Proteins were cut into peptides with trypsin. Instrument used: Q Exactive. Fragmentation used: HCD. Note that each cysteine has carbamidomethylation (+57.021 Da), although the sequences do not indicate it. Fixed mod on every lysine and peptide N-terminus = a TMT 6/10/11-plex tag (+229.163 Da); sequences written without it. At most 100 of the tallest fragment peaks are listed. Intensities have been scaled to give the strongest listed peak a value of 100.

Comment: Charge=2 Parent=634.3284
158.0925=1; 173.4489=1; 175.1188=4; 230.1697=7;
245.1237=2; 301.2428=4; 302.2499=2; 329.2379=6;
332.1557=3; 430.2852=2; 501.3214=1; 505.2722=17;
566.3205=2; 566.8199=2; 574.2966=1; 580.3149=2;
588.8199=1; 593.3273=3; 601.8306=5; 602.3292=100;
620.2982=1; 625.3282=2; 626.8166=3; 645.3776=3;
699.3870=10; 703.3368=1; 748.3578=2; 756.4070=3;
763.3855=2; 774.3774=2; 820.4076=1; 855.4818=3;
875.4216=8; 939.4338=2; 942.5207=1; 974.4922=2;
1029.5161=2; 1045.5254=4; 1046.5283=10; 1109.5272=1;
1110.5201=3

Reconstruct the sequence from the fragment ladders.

For precursor m/z 634.3284 and charge 2+: neutral mass 1266.642 Da.

y series (read from the C-terminus; start 19.018, water plus a proton):
y1 175.1188: +156.1010 = R
y(n) 505.2722: +330.1534 = residues not identified by this step
y(n) 620.2982: +115.0260 = D
Spacing between the final y ion and MH+: 647.35 = residues not identified by this step

b ladder as read from the N-terminus, with a proton (1.007) as the base:
b1 329.2379: +328.2306 = V with the terminal +229.16
b2 430.2852: +101.0473 = T
b3 501.3214: +71.0362 = A
b5 763.3855: +262.0641 = a gap, perhaps D + M(+15.99), or M + M
b6 820.4076: +57.0221 = G

The complement of y 620.2982 lies 147.04 from b 501.3214: M(+15.99)
The complement of y 175.1188 lies 273.13 from b 820.4076: a gap, perhaps C(+57.02) + L/I, or S + W

What the steps support is VTAM(ox)DG[273.13 Da]R; they leave the rest open.

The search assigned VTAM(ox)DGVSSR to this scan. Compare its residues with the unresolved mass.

- VSS: calculated 273.132, observed 273.13
Calculated mass 1266.644 Da; observed 1266.642 Da.

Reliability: near certain, 99%
Fragment matches: 175.1188 y1+, 505.2722 y5+, 620.2982 y6+, 329.2379 b1+, 430.2852 b2+, 501.3214 b3+, 763.3855 b5+, 820.4076 b6+, 158.0925 y1-NH3+, 245.1237 y2-NH3+, 332.1557 y3-NH3+, 703.3368 y7-CH4SO+, 774.3774 y8-CH4SO+, 875.4216 y9-CH4SO+, 699.3870 b5-CH4SO+, 756.4070 b6-CH4SO+, 855.4818 b7-CH4SO+, 301.2428 a1+, 602.3292 p-CH4SO++, 625.3282 p-H2O++, 230.1697 intact tag